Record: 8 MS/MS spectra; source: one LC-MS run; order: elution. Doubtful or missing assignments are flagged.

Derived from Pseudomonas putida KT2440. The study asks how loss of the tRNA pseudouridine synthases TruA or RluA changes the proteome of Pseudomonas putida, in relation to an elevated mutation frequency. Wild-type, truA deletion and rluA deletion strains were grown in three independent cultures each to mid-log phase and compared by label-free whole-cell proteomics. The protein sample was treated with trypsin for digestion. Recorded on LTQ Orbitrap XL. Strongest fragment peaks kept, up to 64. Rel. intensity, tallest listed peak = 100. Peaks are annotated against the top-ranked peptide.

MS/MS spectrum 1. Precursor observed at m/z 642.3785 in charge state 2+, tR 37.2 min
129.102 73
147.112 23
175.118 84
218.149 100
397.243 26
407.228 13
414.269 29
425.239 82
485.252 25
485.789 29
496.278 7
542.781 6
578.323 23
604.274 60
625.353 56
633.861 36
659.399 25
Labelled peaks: nothing assigned
Proposed peptides: unknown

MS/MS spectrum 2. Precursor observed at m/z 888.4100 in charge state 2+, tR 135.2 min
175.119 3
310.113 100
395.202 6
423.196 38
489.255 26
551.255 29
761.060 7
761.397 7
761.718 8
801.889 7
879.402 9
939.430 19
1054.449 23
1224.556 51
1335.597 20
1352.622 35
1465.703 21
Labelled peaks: nothing assigned
Proposed peptides: not identified

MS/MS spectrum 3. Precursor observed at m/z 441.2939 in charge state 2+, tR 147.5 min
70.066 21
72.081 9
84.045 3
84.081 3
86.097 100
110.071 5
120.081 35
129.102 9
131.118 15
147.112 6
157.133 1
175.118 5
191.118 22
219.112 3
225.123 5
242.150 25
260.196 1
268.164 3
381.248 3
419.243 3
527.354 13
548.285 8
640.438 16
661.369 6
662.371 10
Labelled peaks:
70.066: immonium P
72.081: immonium V
84.045: immonium Q-NH3
84.081: immonium K-NH3
86.097: immonium L/I
129.102: y1-H2O+
147.112: y1+
225.123: b2-NH3+
242.150: b2+
260.196: y2+
268.164: int. PAV
381.248: int. LPAV
527.354: y5+
640.438: y6+
Proposed peptides:
1) LQLPAVLK [0.75]

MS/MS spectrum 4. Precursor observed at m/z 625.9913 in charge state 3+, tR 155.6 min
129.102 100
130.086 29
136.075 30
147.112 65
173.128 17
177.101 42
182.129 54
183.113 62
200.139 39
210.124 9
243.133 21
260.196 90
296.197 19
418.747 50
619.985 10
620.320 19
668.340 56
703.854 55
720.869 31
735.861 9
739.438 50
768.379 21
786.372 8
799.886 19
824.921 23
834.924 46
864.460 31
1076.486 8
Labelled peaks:
129.102: y1-H2O+
130.086: y1-NH3+
136.075: immonium Y
147.112: y1+
200.139: a2+
210.124: b2-H2O+
243.133: int. LE
260.196: y2+
619.985: prec-H2O+++
620.320: prec-NH3+++
668.340: y11++
703.854: y12++
768.379: y13++
799.886: b14-H2O++
824.921: y14++
Proposed peptides:
1) QVLEAPQMDRLYGDLK [0.90]

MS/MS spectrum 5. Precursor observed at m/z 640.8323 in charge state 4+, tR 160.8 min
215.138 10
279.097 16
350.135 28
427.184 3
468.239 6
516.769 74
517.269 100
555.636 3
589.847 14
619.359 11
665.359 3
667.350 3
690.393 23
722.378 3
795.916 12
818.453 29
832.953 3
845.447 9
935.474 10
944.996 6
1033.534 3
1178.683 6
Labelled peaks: nothing assigned
Proposed peptides: no peptide assigned

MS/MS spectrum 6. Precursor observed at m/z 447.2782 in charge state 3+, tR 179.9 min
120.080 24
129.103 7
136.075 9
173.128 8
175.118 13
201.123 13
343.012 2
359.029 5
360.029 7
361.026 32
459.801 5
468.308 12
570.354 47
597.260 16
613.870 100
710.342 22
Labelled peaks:
120.080: immonium F
173.128: a2+
175.118: y1+
201.123: b2+
459.801: y8-NH3++
468.308: y8++
570.354: y10++
613.870: y11++
Proposed peptides:
1) ISGFPIRLPALR [0.90]

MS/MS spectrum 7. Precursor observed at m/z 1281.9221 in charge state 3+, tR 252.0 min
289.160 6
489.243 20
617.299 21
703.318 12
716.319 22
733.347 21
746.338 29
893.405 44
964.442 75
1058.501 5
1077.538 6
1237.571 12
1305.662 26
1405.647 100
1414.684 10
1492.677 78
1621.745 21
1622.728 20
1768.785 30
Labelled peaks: nothing assigned
Proposed peptides: no reliable match

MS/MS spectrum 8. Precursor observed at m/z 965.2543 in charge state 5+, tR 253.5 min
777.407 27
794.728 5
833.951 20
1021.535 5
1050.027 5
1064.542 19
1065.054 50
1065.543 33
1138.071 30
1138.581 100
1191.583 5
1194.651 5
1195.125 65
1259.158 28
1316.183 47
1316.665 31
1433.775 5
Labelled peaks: nothing assigned
Proposed peptides: none found